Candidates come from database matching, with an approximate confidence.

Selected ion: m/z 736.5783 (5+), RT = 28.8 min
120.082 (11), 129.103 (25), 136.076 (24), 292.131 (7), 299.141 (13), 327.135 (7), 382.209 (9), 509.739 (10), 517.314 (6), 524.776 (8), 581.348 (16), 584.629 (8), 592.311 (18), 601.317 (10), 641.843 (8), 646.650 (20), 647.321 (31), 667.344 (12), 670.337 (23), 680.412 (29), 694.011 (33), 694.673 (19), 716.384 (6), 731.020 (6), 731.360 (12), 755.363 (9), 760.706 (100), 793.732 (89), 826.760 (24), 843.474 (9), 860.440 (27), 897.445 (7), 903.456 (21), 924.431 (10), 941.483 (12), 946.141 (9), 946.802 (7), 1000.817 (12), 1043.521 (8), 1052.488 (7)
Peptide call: AGKPQVVYQETVVAEAAGEGVFDRELGDRTHHGR (confidence 90%)
Share of listed intensity explained: 71%
Backbone bonds with an ion: 15 of 33
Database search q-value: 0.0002
Observed mass: 3677.855 Da
Ions assigned: Imm-F at 120.08, Imm-Y at 136.08, int(YQ) at 292.13, y(6)(2+) at 382.21, y(9)(2+) at 524.78, b(6) at 581.35, y(15)(3+) at 584.63, b(11)-H2O(2+) at 592.31, b(11)(2+) at 601.32, b(12)-H2O(2+) at 641.84, y(17)(3+) at 646.65, y(11)(2+) at 667.34, y(18)(3+) at 670.34, b(7) at 680.41, y(19)(3+) at 694.01, y(21)(3+) at 760.71, y(22)(3+) at 793.73, y(23)(3+) at 826.76, b(8) at 843.47, y(24)(3+) at 860.44, y(25)(3+) at 903.46, y(26)(3+) at 946.14

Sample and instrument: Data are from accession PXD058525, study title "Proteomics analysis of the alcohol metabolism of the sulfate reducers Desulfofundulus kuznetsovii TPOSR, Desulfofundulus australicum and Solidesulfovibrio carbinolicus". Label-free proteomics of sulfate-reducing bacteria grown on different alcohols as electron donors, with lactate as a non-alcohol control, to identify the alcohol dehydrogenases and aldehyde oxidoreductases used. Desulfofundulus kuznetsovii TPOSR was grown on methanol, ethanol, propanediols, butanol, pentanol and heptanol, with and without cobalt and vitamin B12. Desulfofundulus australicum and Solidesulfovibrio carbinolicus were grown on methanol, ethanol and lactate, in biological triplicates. Sample conditions: material: cells; genotype: wild type; treatment: electron donor: ethanol; dose: 20 mM; medium: sulfate basal medium with cobalt and vitamin B12; time: mid-exponential phase. The sample was digested using trypsin. Acquisition: HCD on Orbitrap Exploris 480.